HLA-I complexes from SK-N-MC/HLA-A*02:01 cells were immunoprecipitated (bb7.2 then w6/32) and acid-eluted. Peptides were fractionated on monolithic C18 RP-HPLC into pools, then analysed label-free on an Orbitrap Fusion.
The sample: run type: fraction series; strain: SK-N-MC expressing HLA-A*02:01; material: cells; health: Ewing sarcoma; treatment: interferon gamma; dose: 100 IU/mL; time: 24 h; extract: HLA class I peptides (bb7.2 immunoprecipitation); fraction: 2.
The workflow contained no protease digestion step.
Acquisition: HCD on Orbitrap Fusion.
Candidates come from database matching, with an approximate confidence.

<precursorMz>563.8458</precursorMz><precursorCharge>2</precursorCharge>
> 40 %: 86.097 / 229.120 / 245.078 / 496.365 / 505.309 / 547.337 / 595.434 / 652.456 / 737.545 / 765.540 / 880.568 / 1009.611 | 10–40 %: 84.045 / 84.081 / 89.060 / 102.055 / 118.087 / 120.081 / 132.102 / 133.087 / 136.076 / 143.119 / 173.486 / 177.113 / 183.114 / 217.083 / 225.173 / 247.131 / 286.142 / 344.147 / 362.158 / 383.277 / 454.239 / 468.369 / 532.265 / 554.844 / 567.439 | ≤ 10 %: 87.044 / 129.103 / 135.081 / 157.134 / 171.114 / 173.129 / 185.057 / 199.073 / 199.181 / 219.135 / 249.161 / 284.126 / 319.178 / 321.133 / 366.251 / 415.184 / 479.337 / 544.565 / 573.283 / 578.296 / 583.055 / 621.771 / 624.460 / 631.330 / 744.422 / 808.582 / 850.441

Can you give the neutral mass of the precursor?
1125.677 Da, calculated as (m/z − 1.00728) × 2.

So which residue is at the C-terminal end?
V (valine).

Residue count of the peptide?
Length: 10 residues.

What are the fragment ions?
84.045	imm. E-H2O
86.097	imm. L/I
102.055	imm. E
118.087	y1
143.119	int(GI-CO)
171.114	int(GI)
217.083	int(DE-CO)
229.120	y2-H2O
245.078	int(DE)
247.131	y2
286.142	int(GID)
344.147	y3-H2O
362.158	y3
366.251	b3-NH3
383.277	b3
415.184	int(GIDE)
468.369	a4
479.337	b4-NH3
496.365	b4
505.309	b9^2
532.265	y5
554.844	precursor-H2O^2
567.439	a5
595.434	b5
624.460	a6
631.330	y6
652.456	b6
737.545	a7
744.422	y7
765.540	b7
880.568	b8
1009.611	b9

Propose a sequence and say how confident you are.
RLLLVGIDEV
Reliability: 0.99

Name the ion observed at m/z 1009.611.
The identity of the m/z 1009.611 peak is b9: the first 9 residues (RLLLVGIDE), charge 1+.

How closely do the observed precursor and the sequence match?
The error is +1.1 ppm, given a calculated m/z of 563.8452.

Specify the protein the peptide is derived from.
AP-4 complex subunit beta-1 (AP4B1, Q9Y6B7), residues 520 to 529.

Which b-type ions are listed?
b3, b4, b5, b6, b7, b8 and b9.